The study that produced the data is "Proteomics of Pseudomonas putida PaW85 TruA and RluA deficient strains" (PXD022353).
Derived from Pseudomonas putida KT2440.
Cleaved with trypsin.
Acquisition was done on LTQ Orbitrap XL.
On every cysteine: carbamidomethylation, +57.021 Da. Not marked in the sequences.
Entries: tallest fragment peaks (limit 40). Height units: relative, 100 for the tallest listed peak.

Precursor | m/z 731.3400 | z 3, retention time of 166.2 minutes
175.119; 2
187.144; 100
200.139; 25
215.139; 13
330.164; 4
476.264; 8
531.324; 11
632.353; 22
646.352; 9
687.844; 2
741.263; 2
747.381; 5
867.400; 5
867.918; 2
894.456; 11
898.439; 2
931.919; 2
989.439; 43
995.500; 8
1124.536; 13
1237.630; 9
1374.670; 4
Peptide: TLDECQAHLETFDGVMLGR [0.99]
Mods: only the fixed ones
Calculated monoisotopic mass: 2191.0038 Da
Precursor mass error: -2.6 ppm
Intensity explained: 83%
From protein: tRNA-dihydrouridine(20/20a) synthase (dusA, Q88KX0)
Species: Pseudomonas putida
Observed mass: 2190.998 Da
Assigned peaks:
175.119; 2 y1
187.144; 100 a2
200.139; 25 unassigned
215.139; 13 b2
330.164; 4 b3
476.264; 8 y4
531.324; 11 unassigned
632.353; 22 y6
646.352; 9 unassigned
687.844; 2 y12^2+
741.263; 2 unassigned
747.381; 5 y7
867.400; 5 y15^2+
867.918; 2 unassigned
894.456; 11 y8
898.439; 2 unassigned
931.919; 2 y16^2+
989.439; 43 y17^2+
995.500; 8 y9
1124.536; 13 y10
1237.630; 9 y11
1374.670; 4 y12